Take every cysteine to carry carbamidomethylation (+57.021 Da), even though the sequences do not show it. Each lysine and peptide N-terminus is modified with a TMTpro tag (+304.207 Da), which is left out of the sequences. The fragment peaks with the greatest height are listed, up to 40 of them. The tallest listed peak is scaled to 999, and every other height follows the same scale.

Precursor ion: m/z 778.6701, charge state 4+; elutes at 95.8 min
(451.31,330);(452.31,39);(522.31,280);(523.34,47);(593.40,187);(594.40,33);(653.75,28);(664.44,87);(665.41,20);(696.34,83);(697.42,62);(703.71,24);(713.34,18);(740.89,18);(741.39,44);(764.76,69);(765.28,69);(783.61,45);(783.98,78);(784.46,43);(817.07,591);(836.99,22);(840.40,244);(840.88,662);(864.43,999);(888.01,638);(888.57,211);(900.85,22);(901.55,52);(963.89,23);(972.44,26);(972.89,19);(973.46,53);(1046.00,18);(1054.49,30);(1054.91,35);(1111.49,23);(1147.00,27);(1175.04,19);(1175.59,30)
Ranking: {"ADNVVDLVFHEEQGSYLAGVAAAK": 0.99}
PTMs: only the fixed ones | Formula: C127[13C]14H221N31[15N]4O43 | Theoretical neutral mass: 3110.6534 Da | Mass error: -0.7 ppm | Cleavages seen: 6 of 23 | From protein: Nucleoside ABC transporter, periplasmic nucleoside-binding protein (KY5_5017, A0A291QF21) | Organism: Streptomyces formicae | Observed mass: 3110.651 Da
Peak assignments:
451.31,y1
522.31,y2
593.40,y3
664.44,y4
836.99,b12^2
1054.49,b16^2
840.40,y14-18^2
452.31,y1 iso1
523.34,y2 iso1
594.40,y3 iso1
665.41,y4 iso1

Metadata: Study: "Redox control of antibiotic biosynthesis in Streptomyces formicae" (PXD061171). organism=Streptomyces formicae. Experimental condition: material: whole-cell biomass; medium: SFM agar; time: 5 days growth. Cleavage enzyme: trypsin. The instrument in this experiment was Orbitrap Eclipse; ions were fragmented by CID. MS2 resolution: low (0.5 m/z tolerance).